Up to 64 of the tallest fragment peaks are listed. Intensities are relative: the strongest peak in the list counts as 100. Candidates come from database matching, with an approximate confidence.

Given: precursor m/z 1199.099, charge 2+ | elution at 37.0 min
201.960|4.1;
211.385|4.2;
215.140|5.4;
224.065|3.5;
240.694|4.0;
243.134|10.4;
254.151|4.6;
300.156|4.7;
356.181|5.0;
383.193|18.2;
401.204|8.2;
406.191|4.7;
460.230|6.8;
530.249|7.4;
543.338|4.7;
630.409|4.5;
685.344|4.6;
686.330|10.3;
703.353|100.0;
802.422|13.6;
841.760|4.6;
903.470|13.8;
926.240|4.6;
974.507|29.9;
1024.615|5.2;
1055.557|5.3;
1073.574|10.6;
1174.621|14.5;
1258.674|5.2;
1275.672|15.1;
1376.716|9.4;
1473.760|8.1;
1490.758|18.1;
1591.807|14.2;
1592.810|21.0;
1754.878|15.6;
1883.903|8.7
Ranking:
1. IEGTIEYTNTTTVATVPQW(ox)TR	fair
2. IEGTIEYTNTTTVATVP(ox)QWTR	speculative
Marked peaks for the leading candidate: [(215.14, "a2"), (243.13, "b2"), (300.16, "b3"), (383.19, "b4-H2O"), (401.20, "b4"), (460.23, "y3-H2O"), (685.34, "y5-H2O"), (686.33, "y5-NH3"), (703.35, "y5"), (802.42, "y6"), (903.47, "y7"), (974.51, "y8"), (1055.56, "y9-H2O"), (1073.57, "y9"), (1174.62, "y10"), (1275.67, "y11"), (1376.72, "y12"), (1490.76, "y13"), (1591.81, "y14"), (1592.81, "y14 13C"), (1754.88, "y15"), (1883.90, "y16")]

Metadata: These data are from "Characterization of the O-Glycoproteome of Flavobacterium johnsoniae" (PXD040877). Sample species: Flavobacterium johnsoniae UW101. Digestion was done with trypsin. These spectra were measured on Orbitrap Fusion Lumos.